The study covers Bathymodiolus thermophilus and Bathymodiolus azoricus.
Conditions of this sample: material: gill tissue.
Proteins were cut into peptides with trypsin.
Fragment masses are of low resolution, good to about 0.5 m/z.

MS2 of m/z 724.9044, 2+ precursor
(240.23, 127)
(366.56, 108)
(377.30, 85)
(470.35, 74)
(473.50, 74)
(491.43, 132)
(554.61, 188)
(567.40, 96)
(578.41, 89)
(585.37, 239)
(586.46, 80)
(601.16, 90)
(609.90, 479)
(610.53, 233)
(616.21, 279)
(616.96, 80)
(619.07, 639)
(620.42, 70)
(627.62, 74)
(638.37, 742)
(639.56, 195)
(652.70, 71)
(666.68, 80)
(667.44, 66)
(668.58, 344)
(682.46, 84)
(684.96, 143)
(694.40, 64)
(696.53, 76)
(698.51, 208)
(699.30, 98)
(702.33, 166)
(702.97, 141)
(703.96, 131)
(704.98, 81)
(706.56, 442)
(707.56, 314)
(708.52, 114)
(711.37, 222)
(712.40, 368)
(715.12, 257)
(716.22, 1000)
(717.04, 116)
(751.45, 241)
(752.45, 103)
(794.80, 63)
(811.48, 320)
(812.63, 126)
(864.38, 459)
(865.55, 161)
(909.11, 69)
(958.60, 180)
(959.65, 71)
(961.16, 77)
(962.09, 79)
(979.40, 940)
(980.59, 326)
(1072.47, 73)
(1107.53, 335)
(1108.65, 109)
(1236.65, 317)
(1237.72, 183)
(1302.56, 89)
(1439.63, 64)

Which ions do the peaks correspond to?
377.30 = y3 +TEK, 491.43 = y4 +N, 638.37 = y5 +F, 751.45 = y6 +I, 864.38 = y7 +L, 979.40 = y8 +D, 1107.53 = y9 +K, 554.61 = y9^2+, 1236.65 = y10 +E, 619.07 = y10^2+, 668.58 = y11^2+ +V, 470.35 = b4, 585.37 = b5 +D, 698.51 = b6 +L, 811.48 = b7 +I, 958.60 = b8 +F, 620.42 = y5-H2O, 567.40 = b5-H2O, 716.22 = p-H2O^2+, 586.46 = b5 iso1, 639.56 = y5 iso1, 752.45 = y6 iso1, 812.63 = b7 iso1, 865.55 = y7 iso1, 959.65 = b8 iso1, 980.59 = y8 iso1, 1108.65 = y9 iso1, 1237.72 = y10 iso1

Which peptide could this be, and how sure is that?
{"IVEKDLIFNTEK": "99%"}

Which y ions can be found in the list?
y3, y4, y5, y6, y7, y8, y9, y10 and y11.